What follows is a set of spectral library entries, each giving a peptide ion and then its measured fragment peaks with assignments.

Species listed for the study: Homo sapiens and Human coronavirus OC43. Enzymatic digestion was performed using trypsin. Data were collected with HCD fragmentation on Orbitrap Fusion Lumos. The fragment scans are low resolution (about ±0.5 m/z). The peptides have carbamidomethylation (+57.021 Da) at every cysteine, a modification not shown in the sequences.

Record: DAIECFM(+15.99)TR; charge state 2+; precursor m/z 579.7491
859.27;100 [y(6)]
730.35;92 [y(5)]
756.36;73
795.29;64
451.33;44
901.35;42
244.15;39
378.89;37
187.07;36 [b(2)]
570.24;33 [y(4)]
917.48;33
666.22;33
159.05;32 [a(2)]
883.39;32 [b(7)]
243.12;29
493.00;29
571.14;29
916.37;24
242.13;23
860.22;23 [y(6) M+1]
546.28;22
249.12;21
175.08;20 [y(1)]
717.32;19
796.28;19
129.11;19
413.98;18
900.28;18
960.57;18
171.13;18
300.18;18 [b(3)]
972.44;18 [y(7)]
201.24;18
241.08;17
131.05;17
423.16;17 [y(3)]
245.09;16
357.21;16
589.19;16 [b(5)]
136.00;16
215.19;15
841.29;15 [y(6)-H2O]
804.44;15
562.16;15
226.16;15
757.44;14
625.09;14
385.22;14
486.80;13 [y(7)(2+)]
231.15;13
442.23;13
646.32;13
272.15;12 [a(3)]
689.39;12
645.32;12
173.10;12
147.08;12
276.13;12 [y(2)]
716.30;11
343.24;11
575.23;11
715.20;11
259.14;11 [y(2)-NH3]
667.22;11
Confidence: confident

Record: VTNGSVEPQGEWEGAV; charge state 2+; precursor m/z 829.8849
727.44;100
972.36;95 [y(9)]
159.13;84 [imm(W)]
875.29;68 [y(8)]
1399.62;64
687.15;54 [b(7)]
373.16;50
669.31;47 [b(7)-H2O]
412.14;44
523.24;42
1098.31;39 [b(11)]
184.10;39
487.23;38
570.16;38
540.16;36 [b(6)-H2O]
1088.45;36
213.11;35
541.14;35
598.18;33
700.32;33
1400.69;33
552.84;32
441.06;30 [b(5)-H2O]
855.27;30
316.08;28
424.22;28
784.26;26 [b(8)]
232.12;25
459.34;25 [b(5)]
214.12;25
630.16;24
767.16;24 [b(8)-NH3]
670.28;22
187.12;21
973.41;21 [y(9) M+1]
470.25;21
226.17;20
652.19;20
189.24;20 [y(2)]
827.27;20
260.11;20
312.19;20
974.34;19
895.52;19
167.02;19
820.71;19 [precursor-H2O(2+)]
1099.35;19 [b(11) M+1]
426.12;18
444.33;18
651.16;18
788.38;18
913.13;18
561.19;18 [y(5)]
744.29;18
558.18;17 [b(6)]
372.17;17 [b(4)]
525.15;17
242.11;17
201.14;17 [b(2)]
1081.23;16 [b(11)-NH3]
502.24;16
216.10;16
611.96;16
709.15;16
Confidence: confident

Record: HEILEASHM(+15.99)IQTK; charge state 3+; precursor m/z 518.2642
497.22;100
736.39;66
301.20;25
273.17;22
466.06;22
267.11;21 [b(2)]
201.19;19
509.44;18
512.64;18 [precursor-H2O(3+)]
644.31;17 [y(11)(2+) or b(11)-H2O(2+)]
459.53;17 [b(8)(2+)]
171.11;17
837.32;16
387.48;15 [y(6)(2+)]
532.68;14 [b(9)(2+)]
491.36;13
622.14;13 [b(5)]
147.14;13 [y(1)]
380.27;13 [b(3)]
702.27;13
612.32;12
693.23;12 [b(6)]
703.29;11
587.54;10 [y(10)(2+)]
533.32;10
708.52;10 [y(12)(2+)]
500.39;10
248.14;10 [y(2)]
199.19;9
484.97;9
249.11;9
636.24;8 [y(5)]
838.36;8
355.25;8
501.18;8
780.33;8 [b(7)]
489.25;8 [y(4)]
694.32;8
589.82;8
469.27;8
530.50;7
229.15;7
478.82;7
865.33;7
899.39;7 [b(8)-H2O]
709.43;7
143.01;7
762.99;7
498.56;7
215.17;7
239.14;6 [a(2)]
677.24;6
487.13;6
445.31;6
456.17;6
493.27;6 [b(4)]
243.19;6
667.32;6
430.86;6 [y(7)(2+)]
572.25;6
408.41;6
230.22;6
510.35;6
299.07;6
Confidence: confident

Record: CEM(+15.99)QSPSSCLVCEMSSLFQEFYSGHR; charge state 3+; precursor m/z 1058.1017
1261.99;100
1170.46;53 [y(9)]
1878.80;39
290.07;38 [b(2)]
1171.49;35 [y(9) M+1]
1457.71;33 [y(12)]
652.12;32 [b(5)]
1458.73;32 [y(12) M+1]
437.08;29 [b(3)]
1023.49;29 [y(8)]
1371.76;29
895.29;28 [y(7) or a(8)]
1191.01;28
766.24;27 [y(6)]
1024.59;27
456.20;26 [y(4)]
1305.56;25
619.27;24 [y(5)]
1370.61;23 [y(11)]
262.10;21 [a(2)]
896.28;21
1589.79;20
767.28;19
1877.68;18 [y(15)]
1172.47;18
1284.63;18
1879.81;18
644.20;17
454.18;17
276.11;17
635.24;17 [b(5)-NH3]
175.14;16 [y(1)]
1588.81;16 [y(13)]
369.17;16 [y(3)]
1459.67;15
1252.97;15
373.11;14
620.23;14
1718.86;13 [y(14) M+1]
1590.77;13
565.17;13 [b(4)]
1297.41;13
614.19;12
1306.26;12
634.18;12 [b(5)-H2O]
438.05;12
653.09;12 [b(5) M+1]
1978.76;12
545.22;12
1296.46;12
487.95;12
421.10;11
1360.28;11
1304.86;11 [y(22)(2+)]
1717.80;11 [y(14)]
525.21;11
1065.32;11 [b(9)-H2O]
645.21;11
1295.49;10 [b(11)]
1283.53;10 [y(10)]
804.14;10
457.17;10 [y(4) M+1]
616.21;10
1977.71;10
Confidence: confident